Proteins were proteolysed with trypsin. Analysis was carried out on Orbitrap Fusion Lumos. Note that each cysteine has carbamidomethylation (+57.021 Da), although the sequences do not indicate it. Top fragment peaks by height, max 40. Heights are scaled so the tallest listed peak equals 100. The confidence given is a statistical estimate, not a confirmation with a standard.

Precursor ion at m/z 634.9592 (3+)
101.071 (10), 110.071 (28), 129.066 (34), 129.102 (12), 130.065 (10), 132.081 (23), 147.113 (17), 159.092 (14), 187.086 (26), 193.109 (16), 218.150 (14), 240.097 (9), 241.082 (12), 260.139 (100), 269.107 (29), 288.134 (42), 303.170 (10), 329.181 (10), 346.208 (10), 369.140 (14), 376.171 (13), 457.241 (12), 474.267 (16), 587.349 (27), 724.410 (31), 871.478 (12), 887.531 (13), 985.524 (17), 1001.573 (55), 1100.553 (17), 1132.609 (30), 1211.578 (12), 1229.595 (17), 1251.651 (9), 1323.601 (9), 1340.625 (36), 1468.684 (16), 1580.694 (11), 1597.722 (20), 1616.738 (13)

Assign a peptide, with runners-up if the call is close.
TWEEQEDNFHLQQAK (near certain, 99%)

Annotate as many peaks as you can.
101.071 [Imm-Q] | 110.071 [Imm-H] | 129.102 [y1-H2O] | 147.113 [y1] | 159.092 [Imm-W] | 218.150 [y2] | 260.139 [a2] | 288.134 [b2] | 329.181 [y3-NH3] | 346.208 [y3] | 457.241 [y4-NH3] | 474.267 [y4] | 587.349 [y5] | 724.410 [y6] | 871.478 [y7] | 985.524 [y8] | 1100.553 [y9] | 1211.578 [y10-H2O] | 1229.595 [y10] | 1340.625 [y11-NH3] | 1468.684 [y12-H2O] | 1597.722 [y13-H2O]

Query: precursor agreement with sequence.
theoretical_mz=634.9587; error=+0.7 ppm.

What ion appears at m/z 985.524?
mz=985.524; ion=y8; description=the last 8 residues (NFHLQQAK), charge 1+

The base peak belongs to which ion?
The m/z 260.139 peak is a2, meaning the first 2 residues (TW), charge 1+, minus CO.

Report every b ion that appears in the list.
b2.